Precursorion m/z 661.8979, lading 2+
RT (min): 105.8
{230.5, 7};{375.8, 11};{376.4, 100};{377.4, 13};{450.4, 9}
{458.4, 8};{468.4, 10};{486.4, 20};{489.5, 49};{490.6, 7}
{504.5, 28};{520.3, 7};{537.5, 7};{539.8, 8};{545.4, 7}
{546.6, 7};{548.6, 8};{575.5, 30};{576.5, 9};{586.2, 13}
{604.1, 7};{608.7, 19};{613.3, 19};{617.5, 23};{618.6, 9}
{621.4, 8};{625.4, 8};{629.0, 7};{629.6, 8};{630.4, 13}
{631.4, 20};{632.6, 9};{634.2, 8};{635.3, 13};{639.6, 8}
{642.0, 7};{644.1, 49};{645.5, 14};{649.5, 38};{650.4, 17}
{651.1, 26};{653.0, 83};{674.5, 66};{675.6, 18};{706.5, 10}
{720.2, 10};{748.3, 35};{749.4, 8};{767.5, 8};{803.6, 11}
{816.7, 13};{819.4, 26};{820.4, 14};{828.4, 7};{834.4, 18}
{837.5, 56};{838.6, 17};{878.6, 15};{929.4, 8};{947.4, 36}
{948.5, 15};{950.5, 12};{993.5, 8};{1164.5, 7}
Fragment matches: 376.4 (y(1)), 377.4 (y(1)+i), 468.4 (b(5)-H2O), 486.4 (b(5)), 489.5 (y(2)), 490.6 (y(2)+i), 617.5 (y(3)), 618.6 (y(3)+i), 621.4 (a(6)), 631.4 (b(6)-H2O), 632.6 (b(6)-H2O+i), 649.5 (b(6)), 650.4 (b(6)+i), 653.0 (prec-H2O²⁺), 674.5 (y(4)), 675.6 (y(4)+i), 706.5 (b(7)), 834.4 (b(8)), 837.5 (y(5)), 838.6 (y(5)+i), 929.4 (b(9)-H2O), 947.4 (b(9)), 948.5 (b(9)+i), 950.5 (y(6))
Best match: ASTLLYGQLK[TMT6plex]
ID confidence: almost certain, 99%
PTMs: a TMT 6/10/11-plex tag on K10
Molecular formula: C58[13C]4H104N13[15N]O17
Calculated mass: 1321.7808 Da
Error: +0.3 ppm
Bond coverage: 6 of 9
Protein match: DnaJ homolog subfamily C member 10 (Dnajc10, Q9DC23)
Position in protein: 493-502
Precursor neutral mass: 1321.781 Da

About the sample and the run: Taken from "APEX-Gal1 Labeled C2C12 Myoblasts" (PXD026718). The sample was prepared from Mus musculus. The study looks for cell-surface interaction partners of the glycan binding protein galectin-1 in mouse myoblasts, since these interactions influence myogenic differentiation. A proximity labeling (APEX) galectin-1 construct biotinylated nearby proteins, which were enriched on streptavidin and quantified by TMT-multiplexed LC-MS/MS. Sample conditions: strain: C2C12; material: myoblast cells; treatment: APEX-galectin-1 proximity labeling; extract: streptavidin enrichment of biotinylated proteins. The protease used was trypsin. The spectra come from Orbitrap Fusion, and fragmentation was by CID. Fragments were measured at unit resolution, so match them within 0.5 m/z.